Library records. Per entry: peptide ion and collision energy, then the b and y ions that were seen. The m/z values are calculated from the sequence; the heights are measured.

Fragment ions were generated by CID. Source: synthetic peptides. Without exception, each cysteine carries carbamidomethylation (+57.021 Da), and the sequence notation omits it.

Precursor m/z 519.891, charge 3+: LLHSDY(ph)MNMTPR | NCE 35
175.119	7	y1
187.113	5	y3++
226.137	1	b4++
227.175	2	b2
252.634	5	y4++
272.172	67	y2
283.650	4	b5++
309.655	17	y5++
364.234	4	b3
373.219	100	y3
375.175	8	y6++
405.165	24	b6++
451.266	2	b4
470.685	38	b7++
496.690	6	y7++
504.260	73	y4
527.707	28	b8++
554.204	1	y8++
566.293	5	b5
593.227	48	b9++
597.720	4	y9++
618.303	52	y5
643.751	12	b10++
666.249	9	y10++
749.343	2	y6
809.323	51	b6
940.363	22	b7
1054.406	15	b8

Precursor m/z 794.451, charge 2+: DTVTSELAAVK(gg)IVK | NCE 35
246.181	3	y2
316.150	2	b3
359.265	15	y3
417.198	10	b4
504.230	1	b5
542.840	1	y9++
586.356	3	y10++
601.403	75	y4
615.322	16	b11++
633.273	9	b6
636.880	21	y11++
671.864	7	b12++
686.414	15	y12++
700.472	57	y5
721.398	1	b13++
736.938	19	y13++
746.357	15	b7
771.509	95	y6
817.394	13	b8
842.546	100	y7
888.431	23	b9
955.630	62	y8
987.499	30	b10
1084.672	28	y9
1171.704	32	y10
1229.637	4	b11
1272.752	23	y11
1342.721	3	b12
1371.821	1	y12
1441.790	12	b13

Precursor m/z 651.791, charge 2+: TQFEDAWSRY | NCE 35
230.114	21	b2
338.182	6	y2
377.182	8	b3
425.214	25	y3
463.704	2	y7++
506.225	8	b4
537.238	20	y8++
561.254	69	b9++
601.267	3	y9++
611.294	24	y4
621.251	9	b5
682.331	13	y5
692.289	8	b6
797.358	26	y6
878.368	11	b7
926.400	26	y7
965.400	3	b8
1073.469	100	y8
1121.501	3	b9

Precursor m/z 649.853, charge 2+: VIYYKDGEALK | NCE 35
213.160	6	b2
260.197	1	y2
331.234	10	y3
376.223	7	b3
380.714	2	y7++
462.245	3	y8++
517.298	13	y5
539.286	2	b4
543.777	100	y9++
600.319	19	y10++
632.325	21	y6
760.420	24	y7
782.408	7	b6
923.483	28	y8
968.472	5	b8
1039.510	4	b9
1086.547	41	y9
1152.594	10	b10

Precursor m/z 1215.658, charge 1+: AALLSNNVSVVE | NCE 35
570.325	1	b6
646.341	1	y6
684.367	4	b7
760.384	2	y7
783.436	40	b8
847.416	6	y8
870.468	12	b9
960.500	4	y9
969.536	71	b10
1068.605	100	b11
1073.584	5	y10

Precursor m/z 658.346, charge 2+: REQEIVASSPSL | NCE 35
219.134	4	y2
316.187	76	y3
403.219	37	y4
414.210	4	b3
490.251	16	y5
500.757	1	b9++
543.252	23	b4
549.283	1	b10++
561.288	46	y6
592.799	14	b11++
755.405	64	b6
773.440	2	y8
826.442	42	b7
913.474	48	b8
1000.506	100	b9

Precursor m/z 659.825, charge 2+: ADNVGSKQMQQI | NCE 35
260.160	16	y2
301.114	9	b3
336.669	5	b7++
388.219	12	y3
400.183	21	b4
400.698	4	b8++
457.204	6	b5
509.771	2	y9++
519.260	7	y4
530.248	9	b10++
544.236	8	b6
566.793	10	y10++
594.277	100	b11++
624.306	5	y11++
647.318	6	y5
672.331	5	b7
775.413	11	y6
800.390	12	b8
862.445	11	y7
919.467	60	y8
931.430	26	b9
1018.535	7	y9
1059.489	49	b10

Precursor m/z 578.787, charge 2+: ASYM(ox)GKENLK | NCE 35
260.197	4	y2
322.140	7	b3
374.240	18	y3
418.221	21	y7++
469.175	18	b4
499.752	100	y8++
503.282	18	y4
505.734	11	b9++
526.197	7	b5
543.268	46	y9++
631.377	4	y5
654.292	7	b6
688.399	50	y6
783.334	11	b7
835.434	25	y7
897.377	11	b8
998.498	7	y8
1010.461	36	b9

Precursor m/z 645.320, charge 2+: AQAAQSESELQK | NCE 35
200.103	22	b2
271.140	30	b3
275.171	7	y2
342.177	22	b4
367.190	1	y6++
388.255	16	y3
410.706	2	y7++
470.236	22	b5
474.735	10	y8++
510.254	1	y9++
517.298	19	y4
545.772	14	y10++
557.268	10	b6
604.330	35	y5
609.802	10	y11++
686.310	10	b7
733.373	27	y6
773.342	7	b8
820.405	95	y7
902.385	10	b9
948.463	66	y8
1015.469	12	b10
1019.500	55	y9
1090.537	100	y10
1143.528	23	b11

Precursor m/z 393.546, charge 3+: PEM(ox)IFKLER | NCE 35
175.119	15	y1
209.126	12	y3++
227.103	15	b2
273.174	8	y4++
304.162	27	y2
346.708	12	y5++
374.138	19	b3
381.696	12	b6++
417.246	88	y3
438.238	4	b7++
476.768	38	y7++
487.222	27	b4
502.760	4	b8++
541.289	100	y8++
545.341	31	y4
634.291	15	b5
692.409	8	y5

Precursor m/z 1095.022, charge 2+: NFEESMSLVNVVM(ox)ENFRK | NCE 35
564.325	11	y4
693.368	22	y5
835.424	22	y14++
840.403	33	y6
899.945	33	y15++
939.472	56	y7
964.466	33	y16++
1021.969	22	b17++
1037.461	33	b9
1038.540	33	y8
1152.583	100	y9
1250.572	22	b11
1251.651	67	y10
1349.641	11	b12
1364.735	22	y11
1451.767	33	y12

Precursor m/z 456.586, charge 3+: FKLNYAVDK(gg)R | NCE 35
175.119	5	y1
209.132	19	y2++
266.646	9	y3++
276.171	9	b2
316.180	35	y4++
333.684	5	b5++
351.698	10	y5++
369.203	31	b6++
389.255	2	b3
417.257	30	y2
418.737	42	b7++
433.230	5	y6++
476.250	8	b8++
490.251	2	y7++
503.298	3	b4
532.284	95	y3
546.793	25	y8++
597.319	5	b9++
610.841	3	y9++
631.352	100	y4
666.361	17	b5
702.389	9	y5
737.398	31	b6
836.466	3	b7
865.453	1	y6
951.493	9	b8

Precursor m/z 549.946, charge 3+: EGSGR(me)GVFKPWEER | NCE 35
175.119	6	y1
279.635	3	b6++
304.162	36	y2
310.145	1	y4++
329.169	2	b7++
331.125	1	b4
358.672	87	y5++
402.704	3	b8++
422.719	9	y6++
433.204	12	y3
466.751	7	b9++
496.253	4	y7++
501.242	9	b5
515.277	13	b10++
558.263	2	b6
574.298	3	y9++
608.317	3	b11++
619.283	16	y4
657.331	12	b7
659.357	8	y10++
672.838	30	b12++
687.867	6	y11++
716.336	100	y5
731.383	6	y12++
737.360	11	b13++
759.894	5	y13++
804.400	30	b8
844.431	5	y6
932.495	23	b9
991.500	1	y7

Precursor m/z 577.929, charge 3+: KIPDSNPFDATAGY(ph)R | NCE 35
175.119	2	y1
227.637	1	b4++
242.186	8	b2
273.607	3	y4++
324.131	6	y5++
328.174	1	b6++
359.650	6	y6++
376.701	5	b7++
417.163	2	y7++
418.149	7	y2
450.235	23	b8++
454.266	3	b4
475.170	100	y3
507.748	19	b9++
539.224	21	y9++
541.298	6	b5
543.267	34	b10++
546.207	55	y4
593.791	54	b11++
596.245	2	y10++
629.309	58	b12++
639.761	2	y11++
647.255	22	y5
655.341	8	b6
657.820	10	b13++
697.275	2	y12++
718.292	8	y6
745.801	11	y13++
752.394	4	b7
779.335	12	b14++
802.343	4	y14++
833.319	13	y7
899.462	6	b8
980.387	2	y8
1014.489	6	b9
1077.440	1	y9
1085.526	1	b10